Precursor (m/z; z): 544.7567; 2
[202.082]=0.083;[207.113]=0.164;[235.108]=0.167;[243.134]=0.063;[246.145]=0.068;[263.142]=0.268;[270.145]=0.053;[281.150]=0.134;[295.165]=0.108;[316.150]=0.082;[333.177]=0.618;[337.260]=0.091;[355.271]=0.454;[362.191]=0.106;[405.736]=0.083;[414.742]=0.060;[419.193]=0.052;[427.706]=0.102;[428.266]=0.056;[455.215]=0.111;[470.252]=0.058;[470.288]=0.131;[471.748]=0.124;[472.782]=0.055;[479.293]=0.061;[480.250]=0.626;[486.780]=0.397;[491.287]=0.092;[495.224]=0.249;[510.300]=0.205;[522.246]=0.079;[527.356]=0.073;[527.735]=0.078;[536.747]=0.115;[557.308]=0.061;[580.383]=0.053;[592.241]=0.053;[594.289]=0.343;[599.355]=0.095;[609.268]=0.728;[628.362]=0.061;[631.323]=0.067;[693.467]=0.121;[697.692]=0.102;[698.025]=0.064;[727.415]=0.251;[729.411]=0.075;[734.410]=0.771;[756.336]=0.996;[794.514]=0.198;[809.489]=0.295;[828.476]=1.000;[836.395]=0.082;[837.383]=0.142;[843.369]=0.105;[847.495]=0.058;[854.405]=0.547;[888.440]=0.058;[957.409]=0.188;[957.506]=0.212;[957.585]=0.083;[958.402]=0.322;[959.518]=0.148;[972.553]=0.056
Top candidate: AYPYNFSNL (99%)
Mods: none
Formula: C52H69N11O15
Calculated monoisotopic mass: 1087.4975 Da
Explained intensity: 42%
Bonds covered: 6 of 8
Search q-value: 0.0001
Protein: Zinc finger and BTB domain-containing protein 4 (ZBTB4, Q9P1Z0)
Species: Homo sapiens
Residues the ladder does not order: A1-Y2, P3-Y4
Fragment annotation: internal SN (202.082); a2 (207.113); b2 (235.108); y2 (246.145); y3-NH3 (316.150); y3 (333.177); y4 (480.250); b4 (495.224); b5-NH3 (592.241); y5 (594.289); b5 (609.268); b6 (756.336); y7-H2O (836.395); y7-NH3 (837.383); b7 (843.369); y7 (854.405); b8 (957.409)

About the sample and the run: Sample from Homo sapiens. Experimental condition: material: CD34-enriched hematopoietic progenitor cells from mobilized blood; clinical group: benign (no hematological malignancy); extract: HLA class I peptides (W6/32 immunoaffinity); method: nano-LC-MS/MS, Orbitrap Fusion Lumos, CID, positive. Digestion enzyme: none used. Spectra were acquired by CID fragmentation.